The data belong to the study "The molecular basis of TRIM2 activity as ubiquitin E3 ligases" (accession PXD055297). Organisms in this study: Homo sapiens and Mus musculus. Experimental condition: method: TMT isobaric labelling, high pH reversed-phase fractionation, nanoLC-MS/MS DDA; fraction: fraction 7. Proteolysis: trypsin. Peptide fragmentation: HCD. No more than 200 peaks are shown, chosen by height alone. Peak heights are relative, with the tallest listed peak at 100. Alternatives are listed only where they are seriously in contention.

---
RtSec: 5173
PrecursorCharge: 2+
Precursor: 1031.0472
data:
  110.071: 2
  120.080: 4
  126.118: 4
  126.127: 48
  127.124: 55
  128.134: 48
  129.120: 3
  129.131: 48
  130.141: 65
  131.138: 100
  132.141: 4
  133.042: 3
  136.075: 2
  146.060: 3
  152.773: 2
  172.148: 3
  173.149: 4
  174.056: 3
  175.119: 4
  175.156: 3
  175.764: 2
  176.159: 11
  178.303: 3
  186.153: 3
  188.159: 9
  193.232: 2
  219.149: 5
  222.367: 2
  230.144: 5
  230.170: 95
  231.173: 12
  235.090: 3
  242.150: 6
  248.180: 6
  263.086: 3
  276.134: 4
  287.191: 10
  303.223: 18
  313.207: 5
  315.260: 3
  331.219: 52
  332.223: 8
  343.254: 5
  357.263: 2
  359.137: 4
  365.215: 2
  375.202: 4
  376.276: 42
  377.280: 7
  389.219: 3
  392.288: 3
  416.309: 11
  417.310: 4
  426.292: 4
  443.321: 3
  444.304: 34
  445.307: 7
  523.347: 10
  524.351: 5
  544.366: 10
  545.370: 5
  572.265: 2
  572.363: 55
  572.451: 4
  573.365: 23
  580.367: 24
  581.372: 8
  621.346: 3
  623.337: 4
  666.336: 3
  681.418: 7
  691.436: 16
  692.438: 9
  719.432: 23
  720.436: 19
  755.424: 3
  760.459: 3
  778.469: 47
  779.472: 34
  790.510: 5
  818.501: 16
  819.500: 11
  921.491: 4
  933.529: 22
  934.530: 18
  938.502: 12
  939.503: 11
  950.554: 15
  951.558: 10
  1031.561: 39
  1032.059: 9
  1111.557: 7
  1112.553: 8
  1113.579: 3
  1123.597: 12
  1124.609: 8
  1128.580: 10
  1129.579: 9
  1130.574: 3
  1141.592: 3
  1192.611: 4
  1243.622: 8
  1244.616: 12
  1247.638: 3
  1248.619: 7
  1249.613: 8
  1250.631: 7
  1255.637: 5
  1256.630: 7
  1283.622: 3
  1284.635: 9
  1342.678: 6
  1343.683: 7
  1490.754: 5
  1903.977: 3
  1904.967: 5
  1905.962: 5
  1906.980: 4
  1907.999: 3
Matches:
1) [TMT6plex]-TIQFVDW[Trp->Kynurenin]C[Carbamidomethyl]PTGFK[TMT6plex], very likely, 90%
Mass error: -0.4 ppm | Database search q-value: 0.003 | Neutral mass: 2060.080 Da | Residues whose order the peaks leave open: none
Ion assignments:
120.080 imm. F
126.118 reporter
126.127 reporter
127.124 reporter
128.134 reporter
129.131 reporter
130.141 reporter
131.138 reporter
132.141 reporter M+1
133.042 imm. C(cam)
230.170 whole tag
231.173 whole tag M+1
242.150 int(IQ)
276.134 int(QF)
303.223 a1
331.219 b1
332.223 b1 M+1
375.202 int(QFV)
376.276 y1
377.280 y1 M+1
389.219 int(IQF)
416.309 a2
417.310 a2 M+1
426.292 b2-H2O
444.304 b2
445.307 b2 M+1
523.347 y2
524.351 y2 M+1
544.366 a3
545.370 a3 M+1
572.363 b3
573.365 b3 M+1
580.367 y3
581.372 y3 M+1
681.418 y4
691.436 a4
692.438 a4 M+1
719.432 b4
720.436 b4 M+1
760.459 y5-H2O
778.469 y5
779.472 y5 M+1
790.510 a5
818.501 b5
819.500 b5 M+1
933.529 b6
934.530 b6 M+1
938.502 y6
939.503 y6 M+1
1111.557 y7-NH3
1112.553 y7-NH3 M+1
1123.597 b7
1124.609 b7 M+1
1128.580 y7
1129.579 y7 M+1
1130.574 y7 M+2
1342.678 y9
1343.683 y9 M+1